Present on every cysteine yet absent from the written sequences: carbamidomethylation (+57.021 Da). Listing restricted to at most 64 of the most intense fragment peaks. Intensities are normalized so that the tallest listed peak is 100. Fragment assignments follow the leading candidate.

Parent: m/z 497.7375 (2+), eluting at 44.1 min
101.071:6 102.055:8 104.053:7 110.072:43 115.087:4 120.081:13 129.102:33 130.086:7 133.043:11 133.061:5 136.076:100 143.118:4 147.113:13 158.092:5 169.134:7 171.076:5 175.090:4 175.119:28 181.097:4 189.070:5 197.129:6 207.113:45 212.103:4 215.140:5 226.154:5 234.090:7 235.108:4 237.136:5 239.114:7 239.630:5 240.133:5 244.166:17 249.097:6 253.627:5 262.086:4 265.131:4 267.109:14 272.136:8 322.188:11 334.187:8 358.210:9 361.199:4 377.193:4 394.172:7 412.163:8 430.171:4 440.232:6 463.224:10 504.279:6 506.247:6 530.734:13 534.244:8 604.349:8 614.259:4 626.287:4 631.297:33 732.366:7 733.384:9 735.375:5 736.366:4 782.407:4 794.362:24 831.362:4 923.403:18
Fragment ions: 147.113 [y(1) +K], 244.166 [y(2) +P], 358.210 [y(3) +N], 604.349 [y(5) +FV], 733.384 [y(6) +E], 262.086 [b(2) +CT], 129.102 [y(1)-H2O], 130.086 [y(1)-NH3], 226.154 [y(2)-H2O], 133.043 [a(1)], 234.090 [a(2)], 102.055 [Imm-E], 120.081 [Imm-F]
Top candidate: CTEFVNPK, favoured, 80%; alternatively something unlisted, outside chance, 20%
Measured neutral mass: 993.460 Da

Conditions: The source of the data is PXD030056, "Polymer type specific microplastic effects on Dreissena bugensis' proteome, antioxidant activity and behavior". The biological source of the sample is Dreissena rostriformis bugensis. Sample details: material: digestive gland. Digestion was done with trypsin. Spectrometer: Q Exactive HF-X.